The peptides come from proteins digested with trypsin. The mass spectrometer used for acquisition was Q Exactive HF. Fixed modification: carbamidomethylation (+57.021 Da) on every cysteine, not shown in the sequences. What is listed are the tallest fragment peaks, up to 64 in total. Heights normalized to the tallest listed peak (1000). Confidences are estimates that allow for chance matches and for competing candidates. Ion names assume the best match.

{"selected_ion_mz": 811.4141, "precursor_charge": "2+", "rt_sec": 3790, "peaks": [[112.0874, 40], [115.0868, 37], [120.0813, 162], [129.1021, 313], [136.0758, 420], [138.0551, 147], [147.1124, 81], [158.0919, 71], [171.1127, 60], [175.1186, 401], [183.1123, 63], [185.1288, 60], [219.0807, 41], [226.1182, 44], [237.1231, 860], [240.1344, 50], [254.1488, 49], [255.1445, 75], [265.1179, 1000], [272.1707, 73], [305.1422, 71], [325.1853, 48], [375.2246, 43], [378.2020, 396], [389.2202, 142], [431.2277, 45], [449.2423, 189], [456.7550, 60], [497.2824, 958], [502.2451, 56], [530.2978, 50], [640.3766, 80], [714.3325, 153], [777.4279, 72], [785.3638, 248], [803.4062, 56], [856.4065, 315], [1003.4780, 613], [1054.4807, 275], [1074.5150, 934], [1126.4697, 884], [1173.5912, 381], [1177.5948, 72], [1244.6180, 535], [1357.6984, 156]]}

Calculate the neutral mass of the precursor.
Mass (neutral) 1620.814 Da, computed as (m/z − 1.00728) × 2.

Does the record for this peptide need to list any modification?
Nope.

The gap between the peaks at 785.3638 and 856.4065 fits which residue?
With a residue mass of 71.0371, alanine (A) matches the gap of 71.0427.

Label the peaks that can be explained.
175.1186 y1 | 714.3325 y5 | 785.3638 y6 | 856.4065 y7 | 1003.4780 y8 | 502.2451 y8²⁺ | 1074.5150 y9 | 1173.5912 y10 | 1244.6180 y11 | 1357.6984 y12 | 265.1179 b2 | 378.2020 b3 | 449.2423 b4 | 158.0919 y1-NH3 | 431.2277 b4-H2O | 530.2978 b5-H2O | 237.1231 a2 | 171.1127 AV internal | 185.1288 IA internal | 389.2202 AVAF internal | 112.0874 imm R-NH3 | 120.0813 imm F | 136.0758 imm Y

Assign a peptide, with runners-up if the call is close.
TYIAVAFAAHCLER (firm)